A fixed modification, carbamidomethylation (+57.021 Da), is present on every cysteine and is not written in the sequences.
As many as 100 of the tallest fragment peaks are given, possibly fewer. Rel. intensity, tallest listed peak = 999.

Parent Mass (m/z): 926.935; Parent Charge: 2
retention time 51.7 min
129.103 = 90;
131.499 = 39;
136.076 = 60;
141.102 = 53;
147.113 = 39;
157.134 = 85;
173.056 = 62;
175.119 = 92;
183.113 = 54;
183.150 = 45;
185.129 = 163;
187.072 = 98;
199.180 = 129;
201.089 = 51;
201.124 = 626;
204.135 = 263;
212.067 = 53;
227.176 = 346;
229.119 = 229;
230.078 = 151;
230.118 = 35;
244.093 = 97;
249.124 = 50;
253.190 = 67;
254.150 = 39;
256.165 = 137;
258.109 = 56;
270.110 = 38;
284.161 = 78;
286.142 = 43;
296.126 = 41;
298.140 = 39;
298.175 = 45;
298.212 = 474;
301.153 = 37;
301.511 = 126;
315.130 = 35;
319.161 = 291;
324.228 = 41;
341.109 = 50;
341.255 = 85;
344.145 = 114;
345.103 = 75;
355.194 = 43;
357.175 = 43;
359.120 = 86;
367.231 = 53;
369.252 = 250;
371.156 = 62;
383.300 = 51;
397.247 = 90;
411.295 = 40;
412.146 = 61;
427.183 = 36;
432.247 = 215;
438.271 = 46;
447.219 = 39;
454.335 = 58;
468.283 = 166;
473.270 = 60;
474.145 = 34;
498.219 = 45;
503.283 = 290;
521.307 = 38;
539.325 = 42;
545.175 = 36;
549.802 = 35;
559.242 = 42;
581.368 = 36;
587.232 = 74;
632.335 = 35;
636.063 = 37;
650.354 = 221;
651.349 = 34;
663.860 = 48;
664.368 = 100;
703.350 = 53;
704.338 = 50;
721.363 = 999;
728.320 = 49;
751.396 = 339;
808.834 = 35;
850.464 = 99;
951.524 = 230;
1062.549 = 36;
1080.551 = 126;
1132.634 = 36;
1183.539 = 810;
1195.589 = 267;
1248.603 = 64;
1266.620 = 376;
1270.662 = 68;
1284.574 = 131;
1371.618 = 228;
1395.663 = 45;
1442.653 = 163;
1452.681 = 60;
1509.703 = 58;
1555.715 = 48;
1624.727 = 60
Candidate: DLDGGEADETVTFALDGK (highly likely, 90%)
Mods: none | Molecular formula: C78H121N19O33 | Matched intensity: 41% | Bonds covered: 16 of 17 | Organism: Streptomyces peucetius | Neutral mass: 1851.855 Da | Residues the ladder does not order: D1-L2
What each peak is: 201.124: a2 | 1266.620: y12 | 751.396: y7 | 319.161: y3 | 503.283: y5 | 1195.589: y11 | 204.135: y2 | 951.524: y9 | 229.119: b2 | 650.354: y6 | 432.247: y4 | 230.078: internal-DGG | 1080.551: y10 | 344.145: b3 | 850.464: y8 | 244.093: internal-GGE | 129.103: y1-H2O | 359.120: internal-DGGE | 587.232: b6 | 1248.603: y12-H2O | 1452.681: y14 | 1624.727: y16 | 1509.703: y15 | 258.109: internal-GEA | 1395.663: y13 | 286.142: internal-LDG | 357.175: internal-ALDG | 147.113: y1 | 301.153: y3-H2O | 1062.549: y10-H2O | 632.335: y6-H2O | 315.130: internal-GGEA

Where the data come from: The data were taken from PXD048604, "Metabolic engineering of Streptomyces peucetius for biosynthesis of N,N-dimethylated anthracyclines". The sample was obtained from Streptomyces peucetius subsp. caesius. The enzyme used for digestion was trypsin. The instrument was Q Exactive HF, and the fragmentation method was HCD.